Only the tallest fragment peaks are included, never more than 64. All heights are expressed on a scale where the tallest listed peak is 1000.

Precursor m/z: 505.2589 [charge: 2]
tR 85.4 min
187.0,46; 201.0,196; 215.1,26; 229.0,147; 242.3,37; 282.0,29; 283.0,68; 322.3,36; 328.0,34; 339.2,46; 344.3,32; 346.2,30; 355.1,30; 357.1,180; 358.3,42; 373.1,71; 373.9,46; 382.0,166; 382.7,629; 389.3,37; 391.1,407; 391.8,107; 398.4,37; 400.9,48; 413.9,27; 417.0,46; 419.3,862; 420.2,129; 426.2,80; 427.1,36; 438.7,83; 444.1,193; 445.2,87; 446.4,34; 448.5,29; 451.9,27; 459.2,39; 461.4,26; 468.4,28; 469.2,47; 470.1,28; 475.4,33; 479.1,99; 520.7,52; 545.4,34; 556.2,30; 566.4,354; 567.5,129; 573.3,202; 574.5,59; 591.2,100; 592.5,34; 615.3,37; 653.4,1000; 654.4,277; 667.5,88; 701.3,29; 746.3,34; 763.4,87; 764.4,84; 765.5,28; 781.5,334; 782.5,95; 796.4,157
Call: DLQSFPFR
Confidence in the match: almost certain, 99%
Modified residues: none | Elemental formula: C47H68N12O13 | Theoretical neutral mass: 1008.5029 Da | Error: +0.4 ppm | Explained intensity: 64% | Residues whose order the peaks leave open: D1-L2, F7-R8
What each peak is: 201.0 (a2), 229.0 (b2), 322.3 (y2), 339.2 (b3-H2O), 357.1 (b3), 391.1 (y6^2), 419.3 (y3), 420.2 (y3 13C), 426.2 (b4-H2O), 444.1 (b4), 566.4 (y4), 567.5 (y4 13C), 573.3 (b5-H2O), 574.5 (b5-H2O 13C), 591.2 (b5), 653.4 (y5), 654.4 (y5 13C), 763.4 (y6-H2O), 781.5 (y6), 782.5 (y6 13C)

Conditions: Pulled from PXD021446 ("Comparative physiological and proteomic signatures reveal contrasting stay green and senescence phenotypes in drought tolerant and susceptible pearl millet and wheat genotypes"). The study covers Triticum aestivum and [Pennisetum] glaucum subsp. monodii. Comparative physiological and proteomic study of drought stress responses in drought-tolerant and susceptible genotypes of pearl millet (843-22B, ICTP8203) and wheat (White Fife, TRI 5630). Roots, leaves and seeds were collected from well-watered control and drought-stressed plants with four biological replicates per condition to define stay-green and senescence proteome signatures. Sample conditions: extract: total protein, SDS-PAGE pre-fractionated, in-gel tryptic digest. The peptides come from proteins digested with trypsin. The mass spectrometer used was LTQ Orbitrap Elite, with CID as the fragmentation method. Fragment tolerance: 0.5 m/z.